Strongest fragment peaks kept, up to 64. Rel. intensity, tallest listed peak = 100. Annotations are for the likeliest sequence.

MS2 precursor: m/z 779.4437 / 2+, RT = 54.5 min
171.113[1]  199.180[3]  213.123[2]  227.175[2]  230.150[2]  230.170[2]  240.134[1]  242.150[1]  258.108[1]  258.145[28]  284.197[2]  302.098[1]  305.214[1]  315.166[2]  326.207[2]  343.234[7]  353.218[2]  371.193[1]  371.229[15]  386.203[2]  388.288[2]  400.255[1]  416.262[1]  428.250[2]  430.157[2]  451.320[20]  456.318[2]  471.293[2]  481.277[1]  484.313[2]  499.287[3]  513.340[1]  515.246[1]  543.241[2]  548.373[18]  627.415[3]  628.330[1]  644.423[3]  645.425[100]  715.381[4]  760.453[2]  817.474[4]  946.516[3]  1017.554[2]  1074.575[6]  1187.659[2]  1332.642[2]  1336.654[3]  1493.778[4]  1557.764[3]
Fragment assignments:
  451.32 y1
  548.37 y2
  645.43 y3
  760.45 y4
  817.47 y5
  946.52 y6
  1017.55 y7
  1074.58 y8
  1187.66 y9
  258.15 b3
  371.23 b4
  484.31 b5
  627.42 y3-H2O
  240.13 b3-H2O
  353.22 b4-H2O
  230.15 a3
  343.23 a4
  456.32 a5
  171.11 int(GI)
  199.18 int(II-CO)
  227.18 int(II)
  242.15 int(IGA)
  258.11 int(GAE)
  284.20 int(GII)
  302.10 int(EGD)
  371.19 int(IGAE)
  305.21 tag ion
Suggested sequence: SGIIIGAEGDPPK[TMTpro] - secure
Modifications: a TMTpro tag on K13; Molecular formula: C63[13C]7H117N15[15N]2O22; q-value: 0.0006; From protein: Sodium/calcium exchanger 2 (Slc8a2, P48768); Protein positions: 266-278; Residues whose order the peaks leave open: S1-I3

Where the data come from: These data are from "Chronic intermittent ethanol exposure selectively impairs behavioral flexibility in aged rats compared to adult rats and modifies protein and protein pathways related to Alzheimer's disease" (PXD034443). Organism(s): Rattus norvegicus. Enzyme: trypsin. Mass spectrometer: Q Exactive HF.